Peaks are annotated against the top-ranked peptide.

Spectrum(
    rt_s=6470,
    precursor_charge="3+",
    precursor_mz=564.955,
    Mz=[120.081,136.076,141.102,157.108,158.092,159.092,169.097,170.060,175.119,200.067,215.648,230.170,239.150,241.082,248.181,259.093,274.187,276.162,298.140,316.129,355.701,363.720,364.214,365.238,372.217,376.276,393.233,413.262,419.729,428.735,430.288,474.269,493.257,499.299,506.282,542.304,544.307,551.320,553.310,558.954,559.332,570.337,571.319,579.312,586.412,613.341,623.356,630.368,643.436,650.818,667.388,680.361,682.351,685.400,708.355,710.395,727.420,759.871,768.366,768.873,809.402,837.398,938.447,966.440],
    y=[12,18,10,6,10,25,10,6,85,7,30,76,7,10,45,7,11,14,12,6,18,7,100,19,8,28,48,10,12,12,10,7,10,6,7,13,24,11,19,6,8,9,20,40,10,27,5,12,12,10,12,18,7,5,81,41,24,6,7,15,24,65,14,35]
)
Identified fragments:
* 364.214 = y6^2
* 175.119 = y1
* 708.355 = b3
* 230.170 = whole tag
* 837.398 = b4
* 393.233 = b1
* 710.395 = y6-NH3
* 579.312 = b2
* 966.440 = b5
* 215.648 = y3^2
* 613.341 = y5-NH3
* 159.092 = immonium W
* 727.420 = y6
* 809.402 = a4
* 553.310 = internal-PAEVR
* 365.238 = a1
* 136.076 = immonium Y
* 680.361 = a3
* 355.701 = y6-NH3^2
* 938.447 = a5
* 542.304 = y4-NH3
* 419.729 = y7-H2O^2
* 298.140 = internal-EPA
* 428.735 = y7^2
* 630.368 = y5
* 551.320 = a2
* 413.262 = y3-NH3
* 493.257 = y8^2
* 158.092 = y1-NH3
* 141.102 = internal-PA-CO
* 241.082 = internal-EE-H2O
* 650.818 = y10^2
* 169.097 = internal-PA
* 430.288 = y3
* 559.332 = y4
* 259.093 = internal-EE
* 558.954 = precursor-H2O^3
* 316.129 = internal-WE
* 759.871 = b10^2
* 157.108 = y1-H2O
Sequences that fit:
1. (tmt)-YWEEEPAEVRR	99%
Cleavages seen: 9 of 10
Measured neutral mass: 1691.843 Da
Specificity: one end was not made by the enzyme
Order not fixed by the main ion series: V9-R10

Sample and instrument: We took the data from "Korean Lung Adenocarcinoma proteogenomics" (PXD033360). Sample origin: Homo sapiens. Recorded for this sample: material: lung tissue; clinical group: never-smoker lung adenocarcinoma without EGFR or ALK alteration; extract: tryptic peptides, high-pH reversed-phase fraction, global proteome; fraction: 10. Protease: trypsin. The instrument was Q Exactive, and the fragmentation method was HCD.